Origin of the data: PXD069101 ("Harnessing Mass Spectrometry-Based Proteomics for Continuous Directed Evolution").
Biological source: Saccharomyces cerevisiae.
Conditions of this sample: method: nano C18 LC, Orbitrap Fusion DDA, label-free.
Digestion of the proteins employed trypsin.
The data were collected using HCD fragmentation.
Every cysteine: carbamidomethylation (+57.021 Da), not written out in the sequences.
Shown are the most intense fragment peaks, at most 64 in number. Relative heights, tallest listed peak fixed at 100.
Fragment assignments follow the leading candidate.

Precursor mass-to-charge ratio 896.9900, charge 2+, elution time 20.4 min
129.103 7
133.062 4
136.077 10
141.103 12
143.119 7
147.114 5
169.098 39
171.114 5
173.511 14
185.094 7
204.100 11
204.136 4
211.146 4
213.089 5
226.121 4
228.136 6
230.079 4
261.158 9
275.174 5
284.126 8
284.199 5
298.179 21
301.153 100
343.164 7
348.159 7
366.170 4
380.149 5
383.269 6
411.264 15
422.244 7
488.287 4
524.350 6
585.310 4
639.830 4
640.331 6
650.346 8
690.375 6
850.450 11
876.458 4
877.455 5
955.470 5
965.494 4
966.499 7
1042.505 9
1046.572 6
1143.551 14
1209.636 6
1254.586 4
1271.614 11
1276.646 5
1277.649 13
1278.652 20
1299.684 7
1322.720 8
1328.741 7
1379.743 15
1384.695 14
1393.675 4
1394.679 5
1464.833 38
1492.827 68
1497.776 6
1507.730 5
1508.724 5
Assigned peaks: 133.062 y1 +N, 204.100 y2 +A, 301.153 y3 +P, 1328.741 y12, 366.170 b3 +TTY, 850.450 b7, 1046.572 b9 +PV, 1209.636 b10 +Y, 1322.720 b11 +L, 1379.743 b12 +G, 690.375 b12^2, 1492.827 b13 +L, 284.126 y3-17, 185.094 b2-18, 348.159 b3-18, 1464.833 a13, 141.103 int PA-28, 143.119 int LG-28, 169.098 int PA, 171.114 int LG, 211.146 int LP, 284.199 int LGL, 136.077 Imm-Y
Possible peptides: {"TTYVTQRPVYLGLPAN": 0.99}
PTMs: none; Formula: C82H129N21O24; Calculated monoisotopic mass: 1791.9519 Da; Matched intensity: 56%; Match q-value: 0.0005; Source protein: Pyruvate decarboxylase isozyme 1 (PDC1, P06169); Location: 155-170; Species: Saccharomyces cerevisiae; Precursor neutral mass: 1791.965 Da; Peptide ends: one end was not made by the enzyme; Order not fixed by the main ion series: T1-Y3, T5-R7, P8-V9